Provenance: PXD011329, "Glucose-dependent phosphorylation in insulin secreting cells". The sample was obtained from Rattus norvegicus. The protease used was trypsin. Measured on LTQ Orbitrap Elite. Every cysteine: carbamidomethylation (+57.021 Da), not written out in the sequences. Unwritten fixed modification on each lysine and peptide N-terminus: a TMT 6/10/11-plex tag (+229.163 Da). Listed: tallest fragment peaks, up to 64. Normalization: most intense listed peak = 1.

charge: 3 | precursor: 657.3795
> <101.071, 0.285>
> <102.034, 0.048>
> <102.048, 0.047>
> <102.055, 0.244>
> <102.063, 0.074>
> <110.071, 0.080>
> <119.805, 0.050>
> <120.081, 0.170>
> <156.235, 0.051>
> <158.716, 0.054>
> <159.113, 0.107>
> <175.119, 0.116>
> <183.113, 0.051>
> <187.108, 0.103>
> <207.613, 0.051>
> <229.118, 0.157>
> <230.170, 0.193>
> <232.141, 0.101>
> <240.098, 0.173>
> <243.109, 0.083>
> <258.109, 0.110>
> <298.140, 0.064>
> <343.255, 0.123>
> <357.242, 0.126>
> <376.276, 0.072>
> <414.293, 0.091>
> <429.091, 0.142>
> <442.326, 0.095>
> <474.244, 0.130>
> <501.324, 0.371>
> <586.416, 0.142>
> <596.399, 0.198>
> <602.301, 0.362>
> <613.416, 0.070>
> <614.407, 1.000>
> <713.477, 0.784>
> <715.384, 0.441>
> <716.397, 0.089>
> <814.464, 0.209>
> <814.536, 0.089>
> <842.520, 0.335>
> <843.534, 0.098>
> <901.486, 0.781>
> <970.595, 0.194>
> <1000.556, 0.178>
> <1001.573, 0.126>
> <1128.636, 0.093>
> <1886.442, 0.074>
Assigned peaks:
* 175.119 = y1 +R
* 232.141 = y2 +G
* 474.244 = y4 +NQ
* 602.301 = y5 +Q
* 715.384 = y6 +L
* 901.486 = y8 +SV
* 1000.556 = y9 +V
* 343.255 = b1 +L
* 414.293 = b2 +A
* 501.324 = b3 +S
* 614.407 = b4 +I
* 713.477 = b5 +V
* 842.520 = b6 +E
* 596.399 = b4-18
* 586.416 = a4
* 159.113 = internal-VS-28
* 187.108 = internal-VS
* 229.118 = internal-VE
* 240.098 = internal-EQ-18
* 243.109 = internal-QN
* 258.109 = internal-EQ
* 101.071 = immonium Q
* 102.055 = immonium E
* 230.170 = whole tag
Match: LASIVEQVSVLQNQGR
Chance of being right: 99%
Other possibilities: none in contention
Mods: only the fixed ones; Theoretical neutral mass: 1969.1159 Da; Error: +0.4 ppm; Share of listed intensity explained: 75%; Stretches of unproven order: S9-V10, N13-Q14